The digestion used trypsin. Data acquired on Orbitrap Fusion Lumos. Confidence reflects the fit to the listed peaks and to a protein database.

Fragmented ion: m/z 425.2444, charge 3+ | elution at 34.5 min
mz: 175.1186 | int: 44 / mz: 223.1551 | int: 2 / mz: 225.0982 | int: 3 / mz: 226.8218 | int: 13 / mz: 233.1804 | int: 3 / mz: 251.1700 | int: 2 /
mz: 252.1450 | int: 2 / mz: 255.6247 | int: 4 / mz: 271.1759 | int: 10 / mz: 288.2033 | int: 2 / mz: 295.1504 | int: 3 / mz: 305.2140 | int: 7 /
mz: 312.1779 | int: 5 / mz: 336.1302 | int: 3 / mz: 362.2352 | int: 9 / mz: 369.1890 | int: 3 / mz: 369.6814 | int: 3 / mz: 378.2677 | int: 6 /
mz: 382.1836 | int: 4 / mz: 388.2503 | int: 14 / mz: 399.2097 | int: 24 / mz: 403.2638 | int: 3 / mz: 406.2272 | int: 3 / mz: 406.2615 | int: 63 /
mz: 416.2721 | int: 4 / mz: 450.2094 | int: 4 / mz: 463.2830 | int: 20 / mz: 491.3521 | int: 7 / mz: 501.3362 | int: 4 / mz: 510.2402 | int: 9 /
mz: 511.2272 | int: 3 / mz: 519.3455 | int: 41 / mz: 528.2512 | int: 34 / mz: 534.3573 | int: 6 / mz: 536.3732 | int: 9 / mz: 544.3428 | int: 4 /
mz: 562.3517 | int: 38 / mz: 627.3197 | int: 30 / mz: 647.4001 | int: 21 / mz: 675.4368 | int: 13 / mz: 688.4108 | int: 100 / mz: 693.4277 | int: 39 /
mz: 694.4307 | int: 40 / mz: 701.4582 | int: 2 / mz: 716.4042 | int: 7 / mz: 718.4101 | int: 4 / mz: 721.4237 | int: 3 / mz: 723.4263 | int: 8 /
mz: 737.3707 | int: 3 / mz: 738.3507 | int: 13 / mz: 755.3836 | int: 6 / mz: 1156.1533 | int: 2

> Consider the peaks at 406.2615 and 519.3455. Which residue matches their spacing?
With a residue mass of 113.0841, leucine or isoleucine (L/I) matches the gap of 113.0840.

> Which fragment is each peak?
175.1186	y(1)
312.1779	y(2)
399.2097	y(3)
528.2512	y(4)
627.3197	y(5)
755.3836	y(6)
406.2615	b(1)
519.3455	b(2)
647.4001	b(3)
295.1504	y(2)-NH3
382.1836	y(3)-NH3
510.2402	y(4)-H2O
511.2272	y(4)-NH3
255.6247	y(4)-H2O++
737.3707	y(6)-H2O
738.3507	y(6)-NH3
369.1890	y(6)-H2O++
369.6814	y(6)-NH3++
501.3362	b(2)-H2O
378.2677	a(1)
491.3521	a(2)
225.0982	internal SH
305.2140	intact tag

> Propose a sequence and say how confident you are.
(tmtpro)-TLQVESHR (confidence 99%)